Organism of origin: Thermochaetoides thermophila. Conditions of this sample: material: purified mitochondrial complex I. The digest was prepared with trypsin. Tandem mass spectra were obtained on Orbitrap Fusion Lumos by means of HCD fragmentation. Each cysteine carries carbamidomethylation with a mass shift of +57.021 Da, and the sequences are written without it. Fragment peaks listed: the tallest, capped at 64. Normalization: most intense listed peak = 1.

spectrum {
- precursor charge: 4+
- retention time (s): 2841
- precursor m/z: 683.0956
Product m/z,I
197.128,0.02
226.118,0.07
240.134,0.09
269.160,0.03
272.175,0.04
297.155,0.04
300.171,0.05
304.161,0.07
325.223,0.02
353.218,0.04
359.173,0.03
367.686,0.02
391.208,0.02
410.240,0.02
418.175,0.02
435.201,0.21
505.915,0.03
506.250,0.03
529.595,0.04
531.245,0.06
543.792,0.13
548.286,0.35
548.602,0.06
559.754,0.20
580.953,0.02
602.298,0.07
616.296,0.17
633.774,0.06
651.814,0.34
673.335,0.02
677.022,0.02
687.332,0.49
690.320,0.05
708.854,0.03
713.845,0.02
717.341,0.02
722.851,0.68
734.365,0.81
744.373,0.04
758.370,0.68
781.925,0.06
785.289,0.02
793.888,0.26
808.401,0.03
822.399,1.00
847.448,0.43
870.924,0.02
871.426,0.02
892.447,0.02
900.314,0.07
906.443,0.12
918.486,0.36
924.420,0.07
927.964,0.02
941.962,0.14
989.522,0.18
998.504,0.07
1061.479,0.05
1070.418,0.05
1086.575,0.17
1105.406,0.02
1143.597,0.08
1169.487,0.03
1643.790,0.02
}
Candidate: YARPSDYAHGLAAAAAGPAALWLMER [0.99]
Molecular formula: C123H185N35O34S; Calculated mass: 2728.3544 Da; Mass error: -0.4 ppm; Share of listed intensity explained: 92%; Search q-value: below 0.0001; From protein: NADH-ubiquinone oxidoreductase-like protein (CTHT_0011100, G0S0S8); Position in protein: 35-60; Protein's organism: Chaetomium thermophilum; Neutral mass: 2728.353 Da; Order not fixed by the main ion series: Y1-R3, P4-D6, Y7-A8, E25-R26
Peak identities: 304.161 is y2+ +ER, 435.201 is y3+ +M, 548.286 is y4+ +L, 734.365 is y5+ +W, 367.686 is y5++, 847.448 is y6+ +L, 918.486 is y7+ +A, 989.522 is y8+ +A, 1086.575 is y9+ +P, 543.792 is y9++, 1143.597 is y10+ +G, 391.208 is b3+ +YAR, 690.320 is b6+ +PSD, 924.420 is b8+ +YA, 1061.479 is b9+ +H, 531.245 is b9++, 559.754 is b10++ +G, 616.296 is b11++ +L, 651.814 is b12++ +A, 687.332 is b13++ +A, 722.851 is b14++ +A, 758.370 is b15++ +A, 505.915 is b15+++, 793.888 is b16++ +A, 529.595 is b16+++, 1643.790 is b17+ +G, 822.399 is b17++, 548.602 is b17+++, 870.924 is b18++ +P, 580.953 is b18+++, 906.443 is b19++ +A, 941.962 is b20++ +A, 998.504 is b21++ +L, 418.175 is y3-NH3+, 717.341 is y5-NH3+, 359.173 is y5-NH3++, 713.845 is b14-H2O++, 226.118 is internal-AGP, 240.134 is internal-PAA, 272.175 is internal-LW-CO, 297.155 is internal-AAGP, 300.171 is internal-LW, 353.218 is internal-PAAL, 506.250 is b15+++ isotope, 871.426 is b18++ isotope